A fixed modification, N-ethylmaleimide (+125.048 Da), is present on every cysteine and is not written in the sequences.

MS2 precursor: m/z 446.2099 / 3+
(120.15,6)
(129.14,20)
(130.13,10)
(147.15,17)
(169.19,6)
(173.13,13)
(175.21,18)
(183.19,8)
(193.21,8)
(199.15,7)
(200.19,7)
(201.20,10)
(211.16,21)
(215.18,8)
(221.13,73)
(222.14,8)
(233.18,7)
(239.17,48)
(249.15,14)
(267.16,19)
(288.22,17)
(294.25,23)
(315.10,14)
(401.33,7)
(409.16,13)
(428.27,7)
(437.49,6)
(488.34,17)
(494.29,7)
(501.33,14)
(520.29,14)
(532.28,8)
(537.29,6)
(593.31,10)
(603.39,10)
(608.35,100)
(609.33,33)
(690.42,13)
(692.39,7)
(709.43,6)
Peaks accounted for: {"y1": 175.21, "y2": 288.22, "y3": 401.33, "y3²⁺": 201.20, "y4": 488.34, "y5": 603.39, "b1": 199.15, "b4": 532.28}
Proposed peptide: (ac)-RM(ox)GESDDSILR 0.40 or something else 0.60
Precursor neutral mass: 1335.608 Da

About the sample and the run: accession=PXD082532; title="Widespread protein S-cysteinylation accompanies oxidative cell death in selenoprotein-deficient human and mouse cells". Species listed for the study: Homo sapiens and Mus musculus. Sample conditions: extract: in-gel tryptic digest. Digestion enzyme: trypsin. Instrument: Orbitrap Fusion Lumos (fragmentation by HCD). Expect fragment mass errors of up to 0.5 m/z.